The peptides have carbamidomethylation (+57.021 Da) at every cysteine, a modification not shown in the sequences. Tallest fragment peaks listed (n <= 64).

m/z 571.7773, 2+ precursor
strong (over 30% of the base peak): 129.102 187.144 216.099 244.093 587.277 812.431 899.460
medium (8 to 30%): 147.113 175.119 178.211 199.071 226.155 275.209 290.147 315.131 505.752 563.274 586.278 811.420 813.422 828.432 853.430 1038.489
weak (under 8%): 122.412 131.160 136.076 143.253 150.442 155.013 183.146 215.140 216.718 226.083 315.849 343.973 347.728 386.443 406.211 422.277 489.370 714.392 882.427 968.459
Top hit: NEANEYFKK (0.99)
PTMs: none
Formula: C51H75N13O17
Calculated monoisotopic mass: 1141.5404 Da
Error: -0.3 ppm
Intensity explained: 45%
Measured neutral mass: 1141.540 Da
Annotated peaks: y1 (147.113), y2 (275.209), y3 (422.277), y5 (714.392), y6 (828.432), y7 (899.460), b2 (244.093), b3 (315.131), y1-H2O (129.102), y7-NH3 (882.427), y8-H2O(2+) (505.752), b2-H2O (226.083), a2 (216.099), precursor-NH3(2+) (563.274), imm. Y (136.076)

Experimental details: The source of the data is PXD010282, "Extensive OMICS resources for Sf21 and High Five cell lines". Organisms in this study: Spodoptera frugiperda and Trichoplusia ni. Recorded for this sample: strain: High Five; material: cells; extract: tryptic peptides, high pH reversed-phase prefractionated; method: MaxQuant Andromeda peak list, HCD FTMS. Digested with trypsin. Note that fragments of known charge are reported as if singly charged.